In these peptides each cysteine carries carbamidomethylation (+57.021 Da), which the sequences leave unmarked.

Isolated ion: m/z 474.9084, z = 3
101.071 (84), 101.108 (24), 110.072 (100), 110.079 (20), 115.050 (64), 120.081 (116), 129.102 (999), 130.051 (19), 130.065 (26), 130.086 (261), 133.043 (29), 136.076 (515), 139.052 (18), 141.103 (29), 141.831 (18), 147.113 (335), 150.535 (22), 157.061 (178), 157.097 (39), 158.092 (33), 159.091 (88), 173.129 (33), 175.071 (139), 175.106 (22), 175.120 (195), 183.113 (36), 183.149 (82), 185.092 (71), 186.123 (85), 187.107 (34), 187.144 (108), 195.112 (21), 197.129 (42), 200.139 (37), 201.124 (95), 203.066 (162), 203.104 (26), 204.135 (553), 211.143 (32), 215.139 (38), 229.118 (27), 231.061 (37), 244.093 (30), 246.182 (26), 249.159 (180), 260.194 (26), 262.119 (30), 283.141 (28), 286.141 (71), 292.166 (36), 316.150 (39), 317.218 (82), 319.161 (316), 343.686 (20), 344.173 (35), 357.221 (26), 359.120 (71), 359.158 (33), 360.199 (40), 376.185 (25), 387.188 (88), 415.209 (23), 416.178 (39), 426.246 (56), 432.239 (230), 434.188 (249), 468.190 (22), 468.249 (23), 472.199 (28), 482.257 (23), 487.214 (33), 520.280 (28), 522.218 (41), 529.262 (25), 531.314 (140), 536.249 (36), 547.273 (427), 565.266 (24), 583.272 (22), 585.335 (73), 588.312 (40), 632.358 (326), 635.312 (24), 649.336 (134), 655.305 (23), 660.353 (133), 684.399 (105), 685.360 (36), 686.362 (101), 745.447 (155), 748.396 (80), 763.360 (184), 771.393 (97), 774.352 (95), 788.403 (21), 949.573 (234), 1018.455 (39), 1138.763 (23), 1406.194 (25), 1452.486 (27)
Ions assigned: 147.113 (y1), 204.135 (y2), 319.161 (y3), 434.188 (y4), 547.273 (y5), 660.353 (y6), 788.403 (y7), 1018.455 (y9), 655.305 (y11++), 520.280 (b4), 635.312 (b5), 763.360 (b6), 129.102 (y1-H2O), 130.086 (y1-NH3), 186.123 (y2-H2O), 187.107 (y2-NH3), 416.178 (y4-H2O), 529.262 (y5-H2O), 771.393 (y7-NH3), 565.266 (y10-NH3++), 249.159 (a2), 359.120 (int. DDQ), 359.158 (int. KDD), 472.199 (int. DDQL), 487.214 (int. KDDQ), 522.218 (int. YKDD), 101.071 (Imm-Q), 101.108 (Imm-K), 136.076 (Imm-Y)
Proposed peptides:
1. LYKDDQLLDDGK (firm, 99%)
PTMs: none
Calculated monoisotopic mass: 1421.7038 Da
Explained intensity: 51%
Backbone bonds with an ion: 10 of 11
Protein match: Elongin-B (ELOB, Q15370)
Location: 44-55
Taxon: Homo sapiens
Observed mass: 1421.703 Da

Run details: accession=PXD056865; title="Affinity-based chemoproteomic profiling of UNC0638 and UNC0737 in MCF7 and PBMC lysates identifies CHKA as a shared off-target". Source species: Homo sapiens. The sample: strain: MCF7; material: whole cell lysate; extract: affinity pull-down on immobilised UNC0965 (biotinylated UNC0638). Cleavage enzyme: trypsin. Data acquired on Q Exactive. Processing: isotope clusters collapsed and converted to charge 1; other peaks left as measured.